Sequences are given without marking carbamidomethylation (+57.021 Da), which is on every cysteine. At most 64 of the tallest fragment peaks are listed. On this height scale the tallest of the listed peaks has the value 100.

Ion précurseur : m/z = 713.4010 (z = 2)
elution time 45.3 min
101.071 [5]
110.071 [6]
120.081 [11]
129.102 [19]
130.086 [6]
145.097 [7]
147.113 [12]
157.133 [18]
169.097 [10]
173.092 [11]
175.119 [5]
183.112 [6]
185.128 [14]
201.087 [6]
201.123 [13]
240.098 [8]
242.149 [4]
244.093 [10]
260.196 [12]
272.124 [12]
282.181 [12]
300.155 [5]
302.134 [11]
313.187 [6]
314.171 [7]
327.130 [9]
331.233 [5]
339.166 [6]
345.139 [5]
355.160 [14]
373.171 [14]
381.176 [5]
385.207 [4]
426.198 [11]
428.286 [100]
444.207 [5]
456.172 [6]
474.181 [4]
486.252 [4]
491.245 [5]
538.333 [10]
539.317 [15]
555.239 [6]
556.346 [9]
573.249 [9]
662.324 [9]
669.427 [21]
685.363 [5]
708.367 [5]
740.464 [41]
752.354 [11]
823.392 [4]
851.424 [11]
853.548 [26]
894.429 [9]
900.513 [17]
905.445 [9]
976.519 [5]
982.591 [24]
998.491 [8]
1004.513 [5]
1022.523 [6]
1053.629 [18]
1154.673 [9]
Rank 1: GDVTAQ[+0.9840]IALQPALK
Assignment confidence: firm
Elemental formula: C63H108N16O21
Theoretical neutral mass: 1424.7875 Da
Bonds covered: 11 of 13
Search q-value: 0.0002
Protein: Superoxide dismutase [Mn], mitochondrial (SOD2, P04179)
Position in protein: 76-89
Neutral mass: 1424.787 Da
Residues the ladder does not order: G1-V3
Fragment matches:
101.071 [5] (imm(Q))
110.071 [6] (none)
120.081 [11] (none)
129.102 [19] (y1-H2O)
130.086 [6] (y1-NH3)
145.097 [7] (internal TA-CO)
147.113 [12] (y1)
157.133 [18] (internal IA-CO)
169.097 [10] (internal PA)
173.092 [11] (internal TA)
175.119 [5] (none)
183.112 [6] (internal VT-H2O)
185.128 [14] (internal IA)
201.087 [6] (internal AQ[+0.9840])
201.123 [13] (internal VT)
240.098 [8] (none)
242.149 [4] (internal LQ)
244.093 [10] (none)
260.196 [12] (y2)
272.124 [12] (b3)
282.181 [12] (internal PAL)
300.155 [5] (none)
302.134 [11] (internal TAQ[+0.9840])
313.187 [6] (internal ALQ)
314.171 [7] (internal AQ[+0.9840]I)
327.130 [9] (none)
331.233 [5] (y3)
339.166 [6] (none)
345.139 [5] (none)
355.160 [14] (b4-H2O)
373.171 [14] (b4)
381.176 [5] (none)
385.207 [4] (internal AQ[+0.9840]IA)
426.198 [11] (b5-H2O)
428.286 [100] (y4)
444.207 [5] (b5)
456.172 [6] (none)
474.181 [4] (none)
486.252 [4] (none)
491.245 [5] (none)
538.333 [10] (none)
539.317 [15] (y5-NH3)
555.239 [6] (b6-H2O)
556.346 [9] (y5)
573.249 [9] (b6)
662.324 [9] (none)
669.427 [21] (y6)
685.363 [5] (none)
708.367 [5] (none)
740.464 [41] (y7)
752.354 [11] (none)
823.392 [4] (none)
851.424 [11] (none)
853.548 [26] (y8)
894.429 [9] (none)
900.513 [17] (none)
905.445 [9] (none)
976.519 [5] (none)
982.591 [24] (y9)
998.491 [8] (none)
1004.513 [5] (none)
1022.523 [6] (none)
1053.629 [18] (y10)
1154.673 [9] (y11)

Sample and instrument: Sample from Homo sapiens. Conditions of this sample: material: right atrium biopsy; clinical group: mitral valve regurgitation; fraction: 9. Proteins were proteolysed with trypsin. Tandem mass spectra were obtained on Q Exactive by means of HCD fragmentation.